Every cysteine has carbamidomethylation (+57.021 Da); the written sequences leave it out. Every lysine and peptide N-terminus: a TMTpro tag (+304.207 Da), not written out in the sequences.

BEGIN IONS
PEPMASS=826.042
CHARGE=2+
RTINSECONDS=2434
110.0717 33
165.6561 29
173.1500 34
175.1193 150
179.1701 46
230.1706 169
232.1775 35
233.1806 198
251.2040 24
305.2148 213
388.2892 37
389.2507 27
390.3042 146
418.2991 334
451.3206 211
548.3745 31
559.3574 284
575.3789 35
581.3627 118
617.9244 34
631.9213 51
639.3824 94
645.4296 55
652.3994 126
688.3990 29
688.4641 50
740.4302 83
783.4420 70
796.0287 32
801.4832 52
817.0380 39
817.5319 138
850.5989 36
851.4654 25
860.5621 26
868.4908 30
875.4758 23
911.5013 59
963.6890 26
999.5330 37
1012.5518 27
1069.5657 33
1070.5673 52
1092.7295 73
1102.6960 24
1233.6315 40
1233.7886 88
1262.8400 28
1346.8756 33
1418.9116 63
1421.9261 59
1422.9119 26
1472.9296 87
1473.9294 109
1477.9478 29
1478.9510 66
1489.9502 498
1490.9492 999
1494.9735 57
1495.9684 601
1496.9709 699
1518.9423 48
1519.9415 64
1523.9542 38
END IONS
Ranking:
1) IKLEGIITR 0.99
Modifications: only the fixed ones; Calculated monoisotopic mass: 1650.0689 Da; Matched intensity: 25%; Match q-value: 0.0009; Protein match: Structural maintenance of chromosomes protein 3 (SMC3, Q9UQE7); Measured neutral mass: 1650.069 Da; Stretches of unproven order: none
Ion assignments: y1 (175.1193) | whole tag (305.2148) | y3 (389.2507) | a1 (390.3042) | b1 (418.2991) | y5 (559.3574) | b5++ (575.3789) | b6++ (631.9213) | y6 (688.3990) | b7++ (688.4641) | y7 (801.4832) | precursor-H2O++ (817.0380) | precursor-NH3++ (817.5319) | b2 (850.5989) | b3 (963.6890) | b4 (1092.7295) | y8 (1233.7886) | b6 (1262.8400)
Looks chimeric with: LYAMQTGMK [z=2] - y1 (451.3206) | b2 (581.3627) | y3 (639.3824) | b3 (652.3994) | y4 (740.4302) | b4 (783.4420) | y5 (868.4908) | b5 (911.5013) | y6 (999.5330) | b6 (1012.5518) | b7 (1069.5657) | y7 (1070.5673) | y8 (1233.6315)

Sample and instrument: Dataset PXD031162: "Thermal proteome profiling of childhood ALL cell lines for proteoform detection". Material from Homo sapiens was analysed. Proteolysis was carried out with trypsin. Recorded with HCD fragmentation (instrument: Q Exactive HF).